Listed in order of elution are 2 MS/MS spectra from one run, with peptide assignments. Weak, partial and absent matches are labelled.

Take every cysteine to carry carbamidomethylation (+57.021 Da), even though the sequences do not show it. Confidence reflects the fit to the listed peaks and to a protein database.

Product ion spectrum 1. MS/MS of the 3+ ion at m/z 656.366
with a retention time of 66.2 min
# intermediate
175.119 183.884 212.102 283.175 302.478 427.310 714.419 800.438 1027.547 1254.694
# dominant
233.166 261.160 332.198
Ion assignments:
175.119 y1+
212.102 int NP
233.166 a2+
261.160 b2+
332.198 b3+
714.419 y6+
1027.547 y10+
1254.694 y13+
What it could be:
1. FIAAPGGVGGLGNAALSNPKR [90%]

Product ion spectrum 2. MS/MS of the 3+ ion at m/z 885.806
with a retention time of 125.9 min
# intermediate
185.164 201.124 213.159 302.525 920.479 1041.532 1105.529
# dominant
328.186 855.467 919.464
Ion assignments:
185.164 a2+
201.124 int SI
213.159 b2+
328.186 b3+
855.467 y8-CH4SO+
919.464 y8+
1041.532 y10-CH4SO+
1105.529 y10+
What it could be:
1. IVDIGEAVGIIAAQSIGEPGTQLTM(ox)R [30%]
2. LVDIGEAVGIIAAQSIGEPGTQLTM(ox)R [30%]
3. none of these [40%]

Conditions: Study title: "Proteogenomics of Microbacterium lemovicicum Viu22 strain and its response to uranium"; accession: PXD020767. The sample was prepared from Microbacterium sp. LEw-1055. Sample details: strain: Viu22. Proteins were proteolysed with trypsin. The data come from Q Exactive HF.